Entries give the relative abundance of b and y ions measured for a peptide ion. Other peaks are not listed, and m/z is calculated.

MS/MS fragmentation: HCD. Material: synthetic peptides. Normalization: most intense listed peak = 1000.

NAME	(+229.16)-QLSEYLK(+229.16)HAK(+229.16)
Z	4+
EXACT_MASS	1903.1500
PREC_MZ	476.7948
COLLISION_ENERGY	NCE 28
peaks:
292.690 : 455 = y3 2+
314.548 : 136 = y4 3+
352.243 : 114 = y5 3+
358.229 : 91 = b1
376.276 : 409 = y1
406.597 : 750 = y6 3+
447.313 : 682 = y2
471.313 : 750 = b2
486.622 : 432 = b8 3+
510.301 : 318 = b9 3+
516.317 : 114 = y9 3+
527.860 : 364 = y5 2+
558.345 : 114 = b3
584.372 : 455 = y3
609.392 : 227 = y6 2+
660.900 : 1000 = b7 2+
673.913 : 68 = y7 2+
687.387 : 523 = b4
717.429 : 45 = y8 2+
773.971 : 45 = y9 2+
850.451 : 273 = b5
963.535 : 45 = b6
//

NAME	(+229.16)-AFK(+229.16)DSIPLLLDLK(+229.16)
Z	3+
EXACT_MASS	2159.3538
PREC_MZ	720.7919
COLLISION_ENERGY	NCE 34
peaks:
301.207 : 24 = b1
376.276 : 193 = y1
403.270 : 24 = b3 2+
448.276 : 12 = b2
460.784 : 482 = b4 2+
489.360 : 385 = y2
504.300 : 301 = b5 2+
520.849 : 193 = y7 2+
560.842 : 1000 = b6 2+
604.387 : 301 = y3
609.368 : 120 = b7 2+
665.910 : 470 = b8 2+
717.471 : 337 = y4
722.452 : 506 = b9 2+
778.994 : 145 = b10 2+
830.555 : 169 = y5
836.508 : 241 = b11 2+
893.050 : 24 = b12 2+
920.561 : 12 = b4
930.584 : 12 = y12 2+
943.639 : 36 = y6
1007.593 : 24 = b5
1040.692 : 253 = y7
1120.677 : 96 = b6
1240.808 : 36 = y9
//

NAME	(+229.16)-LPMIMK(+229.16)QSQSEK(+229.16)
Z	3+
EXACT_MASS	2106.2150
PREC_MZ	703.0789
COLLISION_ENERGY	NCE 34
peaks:
343.254 : 1000 = b1
376.276 : 286 = y1
592.350 : 143 = y3
646.882 : 71 = y7 2+
712.403 : 71 = y8 2+
768.945 : 71 = y9 2+
807.441 : 143 = y5
882.991 : 929 = y11 2+
//

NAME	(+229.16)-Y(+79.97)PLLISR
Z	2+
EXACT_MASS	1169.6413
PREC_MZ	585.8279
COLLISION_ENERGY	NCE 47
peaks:
175.119 : 780 = y1
262.151 : 360 = y2
375.235 : 200 = y3
473.200 : 1000 = b1
488.319 : 160 = y4
570.253 : 190 = b2
601.403 : 50 = y5
683.337 : 700 = b3
698.456 : 290 = y6
796.421 : 220 = b4
//

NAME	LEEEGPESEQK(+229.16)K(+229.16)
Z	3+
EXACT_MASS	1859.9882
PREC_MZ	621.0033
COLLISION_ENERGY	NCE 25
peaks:
243.134 : 400 = b2
367.270 : 60 = y2 2+
372.177 : 150 = b3
376.276 : 60 = y1
431.300 : 110 = y3 2+
495.821 : 110 = y4 2+
501.219 : 120 = b4
539.337 : 220 = y5 2+
558.241 : 60 = b5
603.858 : 40 = y6 2+
652.385 : 690 = y7 2+
680.895 : 1000 = y8 2+
743.367 : 20 = b11 2+
745.417 : 520 = y9 2+
784.336 : 20 = b7
809.938 : 830 = y10 2+
871.368 : 10 = b8
874.459 : 90 = y11 2+
//

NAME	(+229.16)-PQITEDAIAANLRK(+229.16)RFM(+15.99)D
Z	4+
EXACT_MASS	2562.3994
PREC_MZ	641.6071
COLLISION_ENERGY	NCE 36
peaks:
455.282 : 1000 = b2
527.303 : 79 = y11 3+
550.982 : 158 = y12 3+
568.366 : 710 = b3
589.324 : 53 = y13 3+
632.338 : 53 = y14 3+
666.021 : 53 = y15 3+
669.413 : 263 = b4
698.390 : 79 = y9 2+
790.451 : 132 = y11 2+
798.456 : 105 = b5
825.969 : 132 = y12 2+
883.483 : 132 = y13 2+
913.483 : 368 = b6
948.004 : 79 = y14 2+
984.520 : 263 = b7
998.528 : 79 = y15 2+
//

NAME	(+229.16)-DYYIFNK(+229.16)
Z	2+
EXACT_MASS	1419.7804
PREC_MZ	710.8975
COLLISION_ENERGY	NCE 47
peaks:
345.197 : 1000 = b1
376.276 : 120 = y1
490.319 : 90 = y2
508.260 : 480 = b2
637.387 : 80 = y3
671.324 : 350 = b3
750.471 : 30 = y4
784.408 : 70 = b4
//

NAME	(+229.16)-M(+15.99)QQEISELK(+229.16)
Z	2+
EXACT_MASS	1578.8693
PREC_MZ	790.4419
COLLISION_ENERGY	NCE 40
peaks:
376.276 : 1000 = y1
377.206 : 140 = b1
489.360 : 600 = y2
505.264 : 40 = b2
618.402 : 210 = y3
633.323 : 20 = b3
705.434 : 470 = y4
762.365 : 60 = b4
818.518 : 190 = y5
947.561 : 90 = y6
1075.620 : 60 = y7
1203.678 : 30 = y8
//